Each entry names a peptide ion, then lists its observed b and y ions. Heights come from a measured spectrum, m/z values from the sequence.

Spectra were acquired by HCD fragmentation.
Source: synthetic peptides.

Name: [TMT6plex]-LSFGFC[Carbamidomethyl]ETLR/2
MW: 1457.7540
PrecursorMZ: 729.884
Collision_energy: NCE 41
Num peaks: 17
175.119 100 y1
288.203 17 y2
343.254 50 b1
389.251 27 y3
430.286 40 b2
518.293 8 y4
577.355 16 b3
634.376 66 b4
678.324 5 y5
781.445 45 b5
825.392 5 y6
882.414 15 y7
941.475 19 b6
1029.482 14 y8
1070.518 17 b7
1116.514 32 y9
1171.566 5 b8

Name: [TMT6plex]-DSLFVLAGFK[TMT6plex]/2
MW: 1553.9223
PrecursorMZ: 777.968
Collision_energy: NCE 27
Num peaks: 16
345.197 60 b1
376.276 53 y1
432.229 18 b2
523.344 15 y2
545.313 47 b3
580.366 100 y3
651.403 82 y4
692.382 48 b4
764.487 85 y5
791.450 84 b5
863.555 36 y6
904.534 47 b6
975.571 55 b7
1010.624 28 y7
1179.661 17 b9
1210.740 34 y9

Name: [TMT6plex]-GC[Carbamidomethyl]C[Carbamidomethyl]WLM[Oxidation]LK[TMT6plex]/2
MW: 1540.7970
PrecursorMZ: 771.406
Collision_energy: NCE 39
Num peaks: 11
287.192 28 b1
376.276 100 y1
447.222 37 b2
489.360 53 y2
607.253 52 b3
636.395 10 y3
749.479 4 y4
793.332 68 b4
906.416 60 b5
1053.452 5 b6
1166.536 2 b7

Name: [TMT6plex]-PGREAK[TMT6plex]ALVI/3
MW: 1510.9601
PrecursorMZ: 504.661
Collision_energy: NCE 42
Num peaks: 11
132.102 32 y1
231.170 47 y2
270.676 32 b3++
335.198 13 b4++
384.244 13 b2
549.345 100 b6++
584.864 50 b7++
641.406 50 b8++
690.940 11 b9++
740.425 39 b5
972.629 16 y7

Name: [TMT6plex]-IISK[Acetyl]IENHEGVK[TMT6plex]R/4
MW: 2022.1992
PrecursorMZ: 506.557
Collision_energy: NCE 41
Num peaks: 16
175.119 26 y1
318.861 10 y6+++
343.254 78 b1
344.737 36 y4++
409.258 24 y5++
456.338 82 b2
477.788 46 y6++
534.809 60 y7++
543.370 60 b3
599.331 100 y8++
655.873 65 y9++
688.467 15 y4
713.476 53 b4
784.441 9 y11++
826.560 6 b5
955.603 8 b6

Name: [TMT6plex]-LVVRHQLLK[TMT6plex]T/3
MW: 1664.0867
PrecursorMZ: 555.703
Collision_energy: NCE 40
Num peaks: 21
120.066 17 y1
343.254 94 b1
349.250 44 b4++
417.779 92 b5++
442.323 100 b2
477.323 98 y2
481.809 45 b6++
484.808 13 y6++
538.351 37 b7++
541.391 61 b3
562.859 7 y7++
590.407 88 y3
594.893 39 b8++
612.393 18 y8++
661.927 33 y9++
697.492 17 b4
703.492 77 y4
831.550 27 y5
962.610 8 b6
968.609 23 y6
1188.778 11 b8

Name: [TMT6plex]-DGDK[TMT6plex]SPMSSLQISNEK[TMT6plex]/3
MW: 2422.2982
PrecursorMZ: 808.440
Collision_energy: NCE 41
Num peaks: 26
345.197 32 b1
376.276 100 y1
402.219 10 b2
437.755 9 b4++
481.271 26 b5++
505.318 27 y2
517.246 62 b3
529.798 6 b6++
595.318 33 b7++
619.361 31 y3
638.834 30 b8++
682.350 52 b9++
706.393 69 y4
738.892 19 b10++
802.921 25 b11++
819.477 30 y5
874.503 10 b4
947.536 14 y6
961.535 15 b5
1060.620 7 y7
1147.652 4 y8
1189.629 5 b7
1234.684 5 y9
1276.661 4 b8
1363.693 4 b9
1462.777 4 y11

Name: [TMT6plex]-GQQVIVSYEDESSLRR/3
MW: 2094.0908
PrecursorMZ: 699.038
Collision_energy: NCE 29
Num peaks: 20
175.119 26 y1
309.688 28 y5++
374.209 100 y6++
415.250 4 b2
431.723 23 y7++
496.244 3 y8++
543.309 17 b3
577.775 7 y9++
621.291 17 y10++
642.377 35 b4
670.826 4 y11++
755.461 24 b5
840.931 3 y14++
854.530 12 b6
862.438 2 y7
904.961 3 y15++
960.997 39 b15++
991.480 3 y8
1233.668 4 b9
1348.695 26 b10

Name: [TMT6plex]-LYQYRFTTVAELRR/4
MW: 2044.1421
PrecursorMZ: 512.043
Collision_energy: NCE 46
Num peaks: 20
175.119 100 y1
222.656 57 y3++
322.696 6 y5++
343.254 50 b1
372.230 4 y6++
422.754 5 y7++
444.304 5 y3
473.277 8 y8++
477.274 17 b5++
506.318 37 b2
546.812 10 y9++
550.808 4 b6++
568.306 4 y13+++
573.347 3 y4
601.332 12 b7++
634.376 24 b3
644.384 11 y5
651.856 9 b8++
701.390 5 b9++
797.440 6 b4

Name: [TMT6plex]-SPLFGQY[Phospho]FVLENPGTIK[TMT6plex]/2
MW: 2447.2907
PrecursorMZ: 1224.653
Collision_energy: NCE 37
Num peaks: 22
317.202 57 b1
376.276 79 y1
414.255 4 b2
489.360 23 y2
527.339 39 b3
590.407 12 y3
647.429 10 y4
674.407 32 b4
731.429 13 b5
744.482 100 y5
858.525 28 y6
859.488 21 b6
987.567 15 y7
1100.651 20 y8
1102.517 11 b7
1199.720 5 y9
1249.586 8 b8
1346.788 5 y10
1348.654 10 b9
1461.738 4 b10
1590.781 5 b11
1704.824 6 b12

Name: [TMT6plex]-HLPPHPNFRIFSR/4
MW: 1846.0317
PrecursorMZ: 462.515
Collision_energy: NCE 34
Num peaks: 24
175.119 7 y1
184.118 3 b1++
240.660 7 b2++
262.151 1 y2
289.187 24 b3++
337.713 1 b4++
346.194 2 y8+++
367.229 52 b1
391.881 6 y9+++
406.242 3 b5++
409.219 2 y3
413.240 2 y6++
424.232 5 y10+++
456.583 12 y11+++
470.262 5 y7++
480.313 66 b2
518.788 100 y8++
522.303 3 y4
577.366 2 b3
587.317 19 y9++
635.844 41 y10++
684.370 11 y11++
740.912 1 y12++
1036.569 2 y8

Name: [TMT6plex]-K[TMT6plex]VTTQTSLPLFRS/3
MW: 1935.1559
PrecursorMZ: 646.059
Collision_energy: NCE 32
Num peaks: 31
106.050 1 y1
262.151 8 y2
294.218 21 b1++
310.182 13 y5++
343.752 29 b2++
394.276 51 b3++
409.219 6 y3
444.800 32 b4++
508.829 56 b5++
522.303 5 y4
559.353 47 b6++
587.428 7 b1
602.869 100 b7++
619.356 89 y5
659.411 95 b8++
686.497 5 b2
707.937 7 b9++
732.440 12 y6
764.479 19 b10++
787.544 4 b3
819.472 28 y7
838.013 6 b11++
888.592 2 b4
920.520 26 y8
1016.650 2 b5
1048.579 14 y9
1149.626 13 y10
1204.730 2 b7
1250.674 10 y11
1317.814 3 b8
1349.742 4 y12

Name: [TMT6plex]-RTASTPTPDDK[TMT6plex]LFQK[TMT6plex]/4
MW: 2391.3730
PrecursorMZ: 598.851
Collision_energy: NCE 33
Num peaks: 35
193.639 1 b1++
244.163 3 b2++
279.682 1 b3++
323.198 6 b4++
373.722 15 b5++
376.276 15 y1
422.248 4 b6++
451.271 5 y7+++
472.772 32 b7++
483.622 12 y8+++
504.334 18 y2
543.638 7 b11+++
549.655 7 y10+++
561.376 40 y5++
578.812 21 b9++
581.333 15 b12+++
583.338 6 y11+++
618.889 32 y6++
630.356 9 b13+++
636.325 24 b10++
645.388 1 b4
651.403 18 y3
673.042 2 b14+++
676.403 9 y7++
724.929 100 y8++
746.436 51 b5
764.487 8 y4
775.453 11 y9++
814.954 4 b11++
823.980 24 y10++
871.496 1 b12++
874.503 3 y11++
944.536 8 b7
945.030 2 b13++
1041.589 1 b8

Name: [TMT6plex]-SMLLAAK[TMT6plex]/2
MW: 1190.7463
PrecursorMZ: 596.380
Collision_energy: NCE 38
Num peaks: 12
317.202 35 b1
376.276 100 y1
447.313 39 y2
448.243 46 b2
518.350 50 y3
561.327 65 b3
631.434 34 y4
674.411 48 b4
744.518 14 y5
745.448 33 b5
816.485 31 b6
875.559 14 y6